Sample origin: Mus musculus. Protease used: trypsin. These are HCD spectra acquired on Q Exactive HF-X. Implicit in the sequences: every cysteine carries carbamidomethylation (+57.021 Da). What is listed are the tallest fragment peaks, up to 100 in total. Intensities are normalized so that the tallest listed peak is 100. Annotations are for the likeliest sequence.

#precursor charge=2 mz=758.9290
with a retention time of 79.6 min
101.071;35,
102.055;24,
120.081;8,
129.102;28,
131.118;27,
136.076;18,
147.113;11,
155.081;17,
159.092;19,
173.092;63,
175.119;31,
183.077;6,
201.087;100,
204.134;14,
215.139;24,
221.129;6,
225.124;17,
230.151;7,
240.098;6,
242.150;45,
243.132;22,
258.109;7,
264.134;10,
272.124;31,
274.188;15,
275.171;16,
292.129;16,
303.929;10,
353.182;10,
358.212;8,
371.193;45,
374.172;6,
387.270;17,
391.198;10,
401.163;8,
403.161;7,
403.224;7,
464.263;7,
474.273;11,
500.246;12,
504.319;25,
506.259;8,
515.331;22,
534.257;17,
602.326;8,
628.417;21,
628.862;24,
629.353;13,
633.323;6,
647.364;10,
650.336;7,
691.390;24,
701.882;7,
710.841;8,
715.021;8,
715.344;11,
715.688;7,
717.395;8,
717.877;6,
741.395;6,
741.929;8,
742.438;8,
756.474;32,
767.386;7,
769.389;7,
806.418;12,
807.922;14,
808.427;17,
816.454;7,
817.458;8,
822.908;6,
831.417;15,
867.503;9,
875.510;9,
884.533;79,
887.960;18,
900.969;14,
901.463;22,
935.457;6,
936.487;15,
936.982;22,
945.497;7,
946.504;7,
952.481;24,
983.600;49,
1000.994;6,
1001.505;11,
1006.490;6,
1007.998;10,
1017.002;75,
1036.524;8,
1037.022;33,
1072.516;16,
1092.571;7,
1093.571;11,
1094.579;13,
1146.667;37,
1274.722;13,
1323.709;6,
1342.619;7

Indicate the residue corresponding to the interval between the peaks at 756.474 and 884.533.
It works out to 128.059, which fits glutamine (Q) (residue mass 128.059).

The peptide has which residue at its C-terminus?
Arginine (R).

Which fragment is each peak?
  101.07 Imm-Q
  102.06 Imm-E
  136.08 Imm-Y
  175.12 y1
  215.14 a2
  225.12 b2-H2O
  243.13 b2
  274.19 y2
  353.18 b3-H2O
  371.19 b3
  387.27 y3
  391.20 int(QYV)
  506.26 a4
  515.33 y4
  534.26 b4
  628.42 y5
  629.35 y10-NH3^2
  633.32 b5
  756.47 y6
  867.50 y7-NH3
  884.53 y7
  983.60 y8
  1146.67 y9
  1274.72 y10

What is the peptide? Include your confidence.
#1 LEQYVQQLQIVR (prob. 99%)
Further peaks fit a co-eluting peptide: AEAEAWYQTKFETLQAQAGK, 3+, precursor 757.37. Ions: y1 147.11, b2 201.09, y2 204.13, b3 272.12, y3 275.17, y6 602.33, y8 816.45, y9 945.50, y10 1092.57